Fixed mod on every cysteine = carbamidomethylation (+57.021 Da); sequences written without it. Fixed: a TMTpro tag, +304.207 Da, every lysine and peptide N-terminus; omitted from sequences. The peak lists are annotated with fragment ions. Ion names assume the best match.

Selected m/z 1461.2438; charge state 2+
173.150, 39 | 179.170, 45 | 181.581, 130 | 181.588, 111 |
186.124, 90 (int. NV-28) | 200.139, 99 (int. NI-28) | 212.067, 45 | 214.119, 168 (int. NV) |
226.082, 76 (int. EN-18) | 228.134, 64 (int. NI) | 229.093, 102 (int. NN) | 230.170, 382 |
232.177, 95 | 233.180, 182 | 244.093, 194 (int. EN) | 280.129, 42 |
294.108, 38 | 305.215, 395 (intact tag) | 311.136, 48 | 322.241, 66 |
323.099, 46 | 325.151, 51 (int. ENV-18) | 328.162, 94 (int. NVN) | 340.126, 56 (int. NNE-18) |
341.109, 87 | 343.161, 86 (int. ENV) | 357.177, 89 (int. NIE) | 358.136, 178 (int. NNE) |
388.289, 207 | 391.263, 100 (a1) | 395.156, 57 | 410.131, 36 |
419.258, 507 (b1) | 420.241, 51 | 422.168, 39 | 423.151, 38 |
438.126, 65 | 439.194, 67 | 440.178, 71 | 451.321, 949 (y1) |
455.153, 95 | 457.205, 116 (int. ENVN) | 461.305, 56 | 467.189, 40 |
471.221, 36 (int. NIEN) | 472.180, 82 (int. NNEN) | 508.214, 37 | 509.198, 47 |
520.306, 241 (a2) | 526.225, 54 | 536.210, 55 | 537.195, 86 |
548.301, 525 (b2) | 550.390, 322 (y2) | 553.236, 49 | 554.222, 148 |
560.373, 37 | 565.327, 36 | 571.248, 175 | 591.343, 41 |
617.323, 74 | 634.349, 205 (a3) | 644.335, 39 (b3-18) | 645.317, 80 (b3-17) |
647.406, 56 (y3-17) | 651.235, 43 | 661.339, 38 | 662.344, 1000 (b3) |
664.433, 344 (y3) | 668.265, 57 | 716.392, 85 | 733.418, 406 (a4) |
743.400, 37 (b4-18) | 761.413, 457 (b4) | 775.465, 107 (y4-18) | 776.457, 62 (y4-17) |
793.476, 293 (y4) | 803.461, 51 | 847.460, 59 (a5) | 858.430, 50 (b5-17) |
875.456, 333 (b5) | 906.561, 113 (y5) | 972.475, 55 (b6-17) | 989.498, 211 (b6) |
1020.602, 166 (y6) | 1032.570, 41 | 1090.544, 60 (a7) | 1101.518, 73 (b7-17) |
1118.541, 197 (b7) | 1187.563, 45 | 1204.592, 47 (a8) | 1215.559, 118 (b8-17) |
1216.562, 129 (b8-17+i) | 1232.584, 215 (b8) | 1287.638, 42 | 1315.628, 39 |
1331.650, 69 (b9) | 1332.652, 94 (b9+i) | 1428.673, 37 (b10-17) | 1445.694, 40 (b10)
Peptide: NENVNNENVNNENVNIENVK [99%]
Formula: C108[13C]14H199N33[15N]4O45; Calculated monoisotopic mass: 2920.4772 Da; Mass error: -1.4 ppm; Share of listed intensity explained: 74%; Bond coverage: 16 of 19; Taxon: Plasmodium falciparum; Order not shown by the fragments: N11-V14

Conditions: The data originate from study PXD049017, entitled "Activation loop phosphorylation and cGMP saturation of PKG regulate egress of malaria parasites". Species: Plasmodium falciparum 3D7. Conditions of this sample: strain: 3D7; material: schizonts; treatment: compound 2 for 2 h then washout for 15 min; extract: phosphopeptides (SMOAC TiO2 and Fe-NTA), high pH reversed-phase fraction; tmt mix: PKG-GFP control, pkg T695A and pkg T695E lines (rapamycin treated), 3 biological x 2 technical replicates; fraction: 4. The proteins had been digested by trypsin. Acquisition details: instrument Orbitrap Eclipse, fragmentation HCD.